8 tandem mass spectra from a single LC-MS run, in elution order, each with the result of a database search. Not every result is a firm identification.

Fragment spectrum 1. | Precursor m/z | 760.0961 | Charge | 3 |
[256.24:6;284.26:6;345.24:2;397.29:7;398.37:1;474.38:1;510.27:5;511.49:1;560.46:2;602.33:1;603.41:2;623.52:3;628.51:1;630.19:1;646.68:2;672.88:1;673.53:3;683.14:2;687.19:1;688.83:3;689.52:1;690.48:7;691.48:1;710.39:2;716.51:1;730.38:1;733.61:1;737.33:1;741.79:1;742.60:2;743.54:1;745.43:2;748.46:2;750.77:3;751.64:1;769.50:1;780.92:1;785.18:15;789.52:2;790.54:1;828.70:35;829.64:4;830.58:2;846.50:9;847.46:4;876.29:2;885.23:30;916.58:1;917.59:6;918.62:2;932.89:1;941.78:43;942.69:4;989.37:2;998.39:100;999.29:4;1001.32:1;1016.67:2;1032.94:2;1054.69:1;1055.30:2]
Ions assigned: 256.24 -> a2; 284.26 -> b2; 397.29 -> b3; 398.37 -> b3 isotope; 510.27 -> b4; 623.52 -> b5; 785.18 -> y15²⁺; 789.52 -> b7-H2O; 790.54 -> b7-H2O isotope; 828.70 -> y16²⁺; 846.50 -> b16²⁺; 885.23 -> y17²⁺; 941.78 -> y18²⁺; 998.39 -> y19²⁺
Peptide: [+57.0215]-LLIILSPSGAYYGGETLKPTK [very weak, 35%]

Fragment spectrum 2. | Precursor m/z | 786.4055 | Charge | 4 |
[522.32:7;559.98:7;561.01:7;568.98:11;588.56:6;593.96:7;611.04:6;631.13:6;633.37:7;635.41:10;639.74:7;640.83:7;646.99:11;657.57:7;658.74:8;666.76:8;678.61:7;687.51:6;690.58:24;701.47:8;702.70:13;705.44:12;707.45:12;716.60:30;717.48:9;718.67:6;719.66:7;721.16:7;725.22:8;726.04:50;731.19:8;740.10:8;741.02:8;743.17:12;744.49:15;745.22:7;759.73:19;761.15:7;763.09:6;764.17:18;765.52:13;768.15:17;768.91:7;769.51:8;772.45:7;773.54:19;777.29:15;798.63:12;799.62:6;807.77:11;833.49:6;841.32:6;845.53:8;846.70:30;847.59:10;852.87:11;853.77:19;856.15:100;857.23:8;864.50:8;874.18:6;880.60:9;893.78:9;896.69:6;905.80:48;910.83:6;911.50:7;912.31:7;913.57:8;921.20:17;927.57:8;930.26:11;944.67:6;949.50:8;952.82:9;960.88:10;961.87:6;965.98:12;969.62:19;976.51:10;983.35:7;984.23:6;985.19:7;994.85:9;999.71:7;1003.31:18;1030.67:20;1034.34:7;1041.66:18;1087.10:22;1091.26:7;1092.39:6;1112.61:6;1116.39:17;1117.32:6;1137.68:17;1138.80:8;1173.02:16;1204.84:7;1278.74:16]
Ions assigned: 522.32 -> y5; 635.41 -> y6; 646.99 -> y17³⁺; 690.58 -> y12²⁺; 705.44 -> b6; 716.60 -> b13²⁺; 726.04 -> y13²⁺; 744.49 -> b20³⁺ or b7-H2O; 833.49 -> b8; 846.70 -> b15²⁺; 856.15 -> y15²⁺; 905.80 -> y16²⁺; 911.50 -> y8; 969.62 -> y17²⁺; 1003.31 -> b18²⁺; 1116.39 -> b20²⁺; 1137.68 -> y10; 1138.80 -> y10 isotope
Peptide: DKQGYIGAEELQVFLANKPEIYIC[+57.0215]GGTK as its M+1 isotope [strong, 95%]

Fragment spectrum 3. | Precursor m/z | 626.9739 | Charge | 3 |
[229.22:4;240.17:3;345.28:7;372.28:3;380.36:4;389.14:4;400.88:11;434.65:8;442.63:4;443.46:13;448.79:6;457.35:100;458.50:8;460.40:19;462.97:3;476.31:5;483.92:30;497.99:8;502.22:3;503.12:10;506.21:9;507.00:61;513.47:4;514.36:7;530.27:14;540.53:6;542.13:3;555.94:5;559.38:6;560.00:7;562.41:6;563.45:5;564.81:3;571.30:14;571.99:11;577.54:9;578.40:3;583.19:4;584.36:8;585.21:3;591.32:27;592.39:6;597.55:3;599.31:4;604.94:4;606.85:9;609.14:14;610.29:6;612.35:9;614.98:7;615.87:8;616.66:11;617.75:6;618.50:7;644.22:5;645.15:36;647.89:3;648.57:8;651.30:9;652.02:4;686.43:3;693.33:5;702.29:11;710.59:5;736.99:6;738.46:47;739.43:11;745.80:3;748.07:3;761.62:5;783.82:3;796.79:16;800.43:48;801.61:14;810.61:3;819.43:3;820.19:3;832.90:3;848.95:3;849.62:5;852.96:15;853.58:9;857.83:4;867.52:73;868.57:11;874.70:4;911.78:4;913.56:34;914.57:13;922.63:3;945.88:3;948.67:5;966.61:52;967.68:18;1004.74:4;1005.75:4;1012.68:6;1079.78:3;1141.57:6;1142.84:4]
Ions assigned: 345.28 -> y3; 400.88 -> b8²⁺; 457.35 -> b9²⁺; 460.40 -> y4; 483.92 -> y8²⁺; 507.00 -> b10²⁺; 530.27 -> b5; 571.30 -> b11²⁺; 591.32 -> y5; 592.39 -> y5 isotope; 645.15 -> b12²⁺; 686.43 -> b7; 738.46 -> y6; 739.43 -> y6 isotope; 796.79 -> b15²⁺; 800.43 -> b8; 801.61 -> b8 isotope; 852.96 -> b16²⁺; 867.52 -> y7; 868.57 -> y7 isotope; 913.56 -> b9; 914.57 -> b9 isotope; 966.61 -> y8; 967.68 -> y8 isotope; 1012.68 -> b10; 1141.57 -> b11
Peptide: M[+15.9949]T[-18.0106]VAEVGNIVEFMDGLR [weak, 50%]; or M[+15.9949]TVAE[-18.0106]VGNIVEFMDGLR [very weak, 35%]
The doubt is over which residue is modified.

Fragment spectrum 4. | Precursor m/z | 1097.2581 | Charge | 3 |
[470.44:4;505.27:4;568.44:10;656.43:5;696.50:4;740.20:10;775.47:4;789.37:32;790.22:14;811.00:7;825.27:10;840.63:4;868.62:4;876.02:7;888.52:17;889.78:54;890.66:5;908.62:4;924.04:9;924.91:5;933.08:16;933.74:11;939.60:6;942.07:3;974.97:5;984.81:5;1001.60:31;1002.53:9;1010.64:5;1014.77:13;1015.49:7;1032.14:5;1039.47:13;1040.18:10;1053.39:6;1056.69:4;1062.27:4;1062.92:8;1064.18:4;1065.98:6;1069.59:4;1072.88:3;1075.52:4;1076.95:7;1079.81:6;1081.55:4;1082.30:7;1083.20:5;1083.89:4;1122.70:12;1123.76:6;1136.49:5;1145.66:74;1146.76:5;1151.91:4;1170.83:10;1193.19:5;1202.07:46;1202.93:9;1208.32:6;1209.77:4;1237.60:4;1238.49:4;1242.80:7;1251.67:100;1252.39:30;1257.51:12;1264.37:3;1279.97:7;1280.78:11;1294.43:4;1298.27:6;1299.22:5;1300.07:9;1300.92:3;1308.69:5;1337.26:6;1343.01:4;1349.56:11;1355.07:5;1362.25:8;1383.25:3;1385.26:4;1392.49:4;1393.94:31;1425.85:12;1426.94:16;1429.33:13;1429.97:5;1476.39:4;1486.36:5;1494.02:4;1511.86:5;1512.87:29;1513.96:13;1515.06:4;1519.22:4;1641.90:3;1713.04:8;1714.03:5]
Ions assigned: 505.27 -> y5; 568.44 -> b7; 696.50 -> b8; 740.20 -> b15²⁺; 789.37 -> y9; 790.22 -> y9 isotope; 825.27 -> b17²⁺; 888.52 -> y10; 889.78 -> b18²⁺; 908.62 -> b10; 933.08 -> b19²⁺; 1001.60 -> y11; 1002.53 -> y11 isotope; 1014.77 -> b32³⁺; 1039.47 -> b21²⁺; 1122.70 -> b12; 1123.76 -> b12 isotope; 1202.07 -> b24²⁺; 1251.67 -> b25²⁺; 1279.97 -> b26²⁺; 1425.85 -> y15; 1512.87 -> y16; 1513.96 -> y16 isotope; 1641.90 -> y17; 1713.04 -> y18; 1714.03 -> y18 isotope
Peptide: VAVAGGIKPDTIKDIVAESPDLVIVGGGIANADD [strong, 90%]

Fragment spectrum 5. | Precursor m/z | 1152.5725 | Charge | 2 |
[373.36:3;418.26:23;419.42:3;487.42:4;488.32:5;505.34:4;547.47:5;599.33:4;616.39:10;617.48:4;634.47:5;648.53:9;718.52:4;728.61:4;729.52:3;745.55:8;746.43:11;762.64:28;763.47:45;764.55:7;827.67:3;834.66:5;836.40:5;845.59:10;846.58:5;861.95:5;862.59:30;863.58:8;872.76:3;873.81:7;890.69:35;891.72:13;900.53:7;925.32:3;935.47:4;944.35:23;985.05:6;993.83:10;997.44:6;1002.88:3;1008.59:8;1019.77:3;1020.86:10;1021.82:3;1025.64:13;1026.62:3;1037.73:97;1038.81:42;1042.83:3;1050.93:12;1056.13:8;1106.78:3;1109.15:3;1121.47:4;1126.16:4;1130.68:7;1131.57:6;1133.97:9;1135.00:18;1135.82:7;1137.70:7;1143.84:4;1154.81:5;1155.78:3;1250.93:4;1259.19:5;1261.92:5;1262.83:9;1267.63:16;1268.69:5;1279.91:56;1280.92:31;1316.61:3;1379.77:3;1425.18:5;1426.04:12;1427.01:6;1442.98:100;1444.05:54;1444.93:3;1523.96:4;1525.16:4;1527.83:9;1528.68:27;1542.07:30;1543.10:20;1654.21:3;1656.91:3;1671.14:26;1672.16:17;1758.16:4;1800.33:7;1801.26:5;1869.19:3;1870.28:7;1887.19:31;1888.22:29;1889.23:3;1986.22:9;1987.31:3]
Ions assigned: 418.26 -> b3; 419.42 -> b3 isotope; 487.42 -> b4-H2O; 488.32 -> b4-NH3; 505.34 -> b4; 547.47 -> y4; 616.39 -> b5-H2O; 634.47 -> b5; 648.53 -> y5; 746.43 -> b6-NH3; 762.64 -> y6; 763.47 -> b6; 764.55 -> b6 isotope; 834.66 -> a7; 845.59 -> b7-NH3; 846.58 -> b7-NH3 isotope; 862.59 -> b7; 863.58 -> b7 isotope; 872.76 -> y7-H2O; 890.69 -> y7; 891.72 -> y7 isotope; 944.35 -> y15²⁺; 993.83 -> y16²⁺; 1008.59 -> b8-NH3; 1019.77 -> y8-H2O; 1025.64 -> b8; 1026.62 -> b8 isotope; 1037.73 -> y8; 1038.81 -> y8 isotope; 1050.93 -> y17²⁺; 1137.70 -> b9-NH3; 1143.84 -> prec-H2O²⁺; 1154.81 -> b9; 1155.78 -> b9 isotope; 1261.92 -> y10-H2O; 1262.83 -> y10-NH3; 1279.91 -> y10; 1280.92 -> y10 isotope; 1442.98 -> y11; 1444.05 -> y11 isotope; 1523.96 -> y12-H2O; 1542.07 -> y12; 1543.10 -> y12 isotope; 1656.91 -> b13; 1671.14 -> y13; 1672.16 -> y13 isotope; 1869.19 -> y15-H2O; 1887.19 -> y15; 1888.22 -> y15 isotope; 1986.22 -> y16; 1987.31 -> y16 isotope
Peptide: [+57.0215]-FNVSEEVYEIFQNTMLKR [strong, 90%]

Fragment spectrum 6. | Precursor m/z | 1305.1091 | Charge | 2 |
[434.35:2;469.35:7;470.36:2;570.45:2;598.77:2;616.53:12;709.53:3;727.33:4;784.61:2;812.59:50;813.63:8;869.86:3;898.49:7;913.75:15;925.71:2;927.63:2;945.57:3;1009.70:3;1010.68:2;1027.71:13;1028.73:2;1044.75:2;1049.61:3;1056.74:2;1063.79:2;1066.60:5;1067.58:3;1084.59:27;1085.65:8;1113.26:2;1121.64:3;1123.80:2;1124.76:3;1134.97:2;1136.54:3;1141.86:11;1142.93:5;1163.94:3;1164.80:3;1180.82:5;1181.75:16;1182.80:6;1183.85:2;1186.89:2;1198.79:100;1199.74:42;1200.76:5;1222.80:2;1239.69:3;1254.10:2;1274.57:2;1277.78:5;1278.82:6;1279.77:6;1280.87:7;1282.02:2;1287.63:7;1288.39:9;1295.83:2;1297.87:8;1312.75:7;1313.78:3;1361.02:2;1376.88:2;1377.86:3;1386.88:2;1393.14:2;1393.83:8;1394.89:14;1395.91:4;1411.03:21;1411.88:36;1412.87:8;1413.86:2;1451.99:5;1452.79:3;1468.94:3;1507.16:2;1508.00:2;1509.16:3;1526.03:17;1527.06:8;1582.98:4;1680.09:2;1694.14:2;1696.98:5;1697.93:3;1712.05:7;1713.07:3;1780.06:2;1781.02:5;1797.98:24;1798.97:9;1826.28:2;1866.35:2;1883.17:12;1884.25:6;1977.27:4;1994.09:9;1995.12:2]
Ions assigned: 616.53 -> y4; 709.53 -> b5-H2O; 784.61 -> b6; 812.59 -> y6; 813.63 -> y6 isotope; 898.49 -> b7; 913.75 -> y7; 1009.70 -> y8-H2O; 1027.71 -> y8; 1028.73 -> y8 isotope; 1066.60 -> b8-H2O; 1084.59 -> b8; 1085.65 -> b8 isotope; 1123.80 -> y9-H2O; 1124.76 -> y9-NH3; 1141.86 -> y9; 1142.93 -> y9 isotope; 1180.82 -> y10-H2O; 1181.75 -> b9-H2O or y10-NH3; 1198.79 -> y10; 1279.77 -> y11-H2O; 1280.87 -> y11-NH3; 1282.02 -> y11-NH3 isotope; 1297.87 -> y11; 1312.75 -> b10; 1313.78 -> b10 isotope; 1393.83 -> b11-H2O; 1394.89 -> b11-NH3; 1395.91 -> b11-NH3 isotope; 1411.03 -> y12; 1411.88 -> b11; 1412.87 -> b11 isotope; 1468.94 -> b12; 1526.03 -> y13; 1527.06 -> y13 isotope; 1582.98 -> b13; 1694.14 -> y14-H2O; 1696.98 -> b14; 1697.93 -> b14 isotope; 1712.05 -> y14; 1713.07 -> y14 isotope; 1780.06 -> b15-H2O; 1781.02 -> b15-NH3; 1797.98 -> b15; 1798.97 -> b15 isotope; 1883.17 -> y16; 1884.25 -> y16 isotope; 1994.09 -> b17
Peptide: [+57.0215]-FYTEEGNWDLVGNNTPVFFFR [moderate, 65%]

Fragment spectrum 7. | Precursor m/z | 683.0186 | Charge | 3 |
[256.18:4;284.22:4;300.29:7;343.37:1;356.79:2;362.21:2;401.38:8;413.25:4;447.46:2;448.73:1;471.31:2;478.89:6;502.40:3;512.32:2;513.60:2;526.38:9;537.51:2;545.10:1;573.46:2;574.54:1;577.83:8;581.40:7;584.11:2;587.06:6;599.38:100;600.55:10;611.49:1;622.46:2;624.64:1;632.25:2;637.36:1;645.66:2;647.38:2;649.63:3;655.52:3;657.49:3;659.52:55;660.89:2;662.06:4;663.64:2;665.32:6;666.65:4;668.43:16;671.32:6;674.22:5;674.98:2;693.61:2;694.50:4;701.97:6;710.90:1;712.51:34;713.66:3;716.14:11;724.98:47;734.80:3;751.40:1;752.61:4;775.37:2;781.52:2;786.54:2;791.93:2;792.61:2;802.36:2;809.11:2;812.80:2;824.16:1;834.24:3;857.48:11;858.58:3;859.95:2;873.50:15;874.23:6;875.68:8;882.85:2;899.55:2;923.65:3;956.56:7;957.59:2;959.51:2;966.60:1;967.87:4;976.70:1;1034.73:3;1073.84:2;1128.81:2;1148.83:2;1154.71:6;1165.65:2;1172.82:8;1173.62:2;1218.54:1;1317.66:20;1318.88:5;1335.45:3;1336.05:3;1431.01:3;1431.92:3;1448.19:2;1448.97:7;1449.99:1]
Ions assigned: no ion series assigned
Peptide: not identified

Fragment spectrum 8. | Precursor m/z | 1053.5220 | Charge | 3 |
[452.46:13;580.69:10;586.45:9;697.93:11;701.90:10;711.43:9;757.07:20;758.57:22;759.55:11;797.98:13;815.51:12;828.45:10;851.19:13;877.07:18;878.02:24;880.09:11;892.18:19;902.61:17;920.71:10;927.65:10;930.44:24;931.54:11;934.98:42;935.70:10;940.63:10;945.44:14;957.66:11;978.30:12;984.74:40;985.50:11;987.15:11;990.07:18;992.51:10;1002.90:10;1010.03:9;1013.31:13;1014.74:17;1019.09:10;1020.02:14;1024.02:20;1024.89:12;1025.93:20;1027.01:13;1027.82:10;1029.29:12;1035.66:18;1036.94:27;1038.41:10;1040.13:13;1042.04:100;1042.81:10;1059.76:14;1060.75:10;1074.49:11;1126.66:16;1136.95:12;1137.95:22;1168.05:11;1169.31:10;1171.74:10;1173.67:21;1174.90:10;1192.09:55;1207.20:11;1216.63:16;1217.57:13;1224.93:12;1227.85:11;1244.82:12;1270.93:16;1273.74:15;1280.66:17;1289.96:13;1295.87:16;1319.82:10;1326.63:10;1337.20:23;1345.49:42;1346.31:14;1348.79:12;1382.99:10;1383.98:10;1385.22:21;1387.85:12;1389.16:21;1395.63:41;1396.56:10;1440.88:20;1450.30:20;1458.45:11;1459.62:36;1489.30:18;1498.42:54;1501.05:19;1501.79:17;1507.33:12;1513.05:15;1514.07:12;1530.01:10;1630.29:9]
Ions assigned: 758.57 -> y6; 759.55 -> y6 isotope; 815.51 -> y14²⁺; 880.09 -> y15²⁺; 930.44 -> y8; 931.54 -> y8 isotope; 934.98 -> b16-H2O²⁺ or b16-NH3²⁺; 1002.90 -> y17²⁺; 1042.04 -> b18-H2O²⁺ or b18-NH3²⁺; 1059.76 -> y18²⁺; 1192.09 -> b21-H2O²⁺; 1216.63 -> y21²⁺; 1273.74 -> y11 or a11; 1345.49 -> y23²⁺; 1395.63 -> y24²⁺; 1459.62 -> y25²⁺; 1501.79 -> y13
Peptide: QIKVEEGQEIFVEKLDVN[+0.9840]EGDTFTFDK [moderate, 75%]

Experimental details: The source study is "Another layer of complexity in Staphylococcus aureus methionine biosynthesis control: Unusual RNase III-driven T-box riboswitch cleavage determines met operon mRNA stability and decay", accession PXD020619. Biological source: Staphylococcus aureus subsp. aureus str. Newman. Experimental condition: strain: Newman; material: cells; medium: chemically defined medium without methionine; treatment: methionine addition after methionine deprivation; dose: 10 mM methionine; time: 60 min after methionine addition; method: Orbitrap Elite, label-free. Peptides were generated by digestion with trypsin. MS2 fragmentation method: CID. Fragments were measured at unit resolution, so match them within 0.5 m/z.